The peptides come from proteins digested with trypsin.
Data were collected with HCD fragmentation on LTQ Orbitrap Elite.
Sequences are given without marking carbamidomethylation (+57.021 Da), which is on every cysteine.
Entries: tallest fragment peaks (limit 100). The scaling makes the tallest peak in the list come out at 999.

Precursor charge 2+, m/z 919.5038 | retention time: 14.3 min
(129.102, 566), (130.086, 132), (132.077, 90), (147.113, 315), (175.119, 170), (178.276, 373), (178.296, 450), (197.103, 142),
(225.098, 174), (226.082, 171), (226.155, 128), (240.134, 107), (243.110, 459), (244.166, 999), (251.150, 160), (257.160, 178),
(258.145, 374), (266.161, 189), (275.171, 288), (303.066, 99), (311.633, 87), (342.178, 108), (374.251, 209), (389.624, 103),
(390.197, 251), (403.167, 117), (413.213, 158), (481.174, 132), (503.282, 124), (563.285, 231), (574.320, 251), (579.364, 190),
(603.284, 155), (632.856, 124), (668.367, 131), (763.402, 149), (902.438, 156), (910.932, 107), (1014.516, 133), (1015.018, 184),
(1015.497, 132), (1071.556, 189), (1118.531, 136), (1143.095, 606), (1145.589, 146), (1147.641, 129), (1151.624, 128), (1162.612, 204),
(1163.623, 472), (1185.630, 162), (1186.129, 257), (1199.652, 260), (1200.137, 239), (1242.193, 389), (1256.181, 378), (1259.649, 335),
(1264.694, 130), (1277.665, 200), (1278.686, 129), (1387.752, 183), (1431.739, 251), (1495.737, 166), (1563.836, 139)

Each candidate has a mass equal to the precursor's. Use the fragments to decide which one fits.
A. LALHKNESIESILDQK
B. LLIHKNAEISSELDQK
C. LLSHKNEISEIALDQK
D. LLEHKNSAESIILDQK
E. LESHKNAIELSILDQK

C, which is LLSHKNEISEIALDQK. Matched ions (b and y): 6 for A, 6 for B, 14 for C, 6 for D and 6 for E.

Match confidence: very high
Interpreted peaks: y1-H2O at 129.10; y2-NH3 at 258.15; y11 at 1259.65; y1 at 147.11; y2 at 275.17; y3 at 390.20; y5 at 574.32; b5 at 579.36; y12 at 1387.75; y2-H2O at 257.16; y10 at 1145.59; b14 at 1563.84; y1-NH3 at 130.09; b12++ at 668.37; b11 at 1264.69; b10 at 1151.62; b11++ at 632.86; y4 at 503.28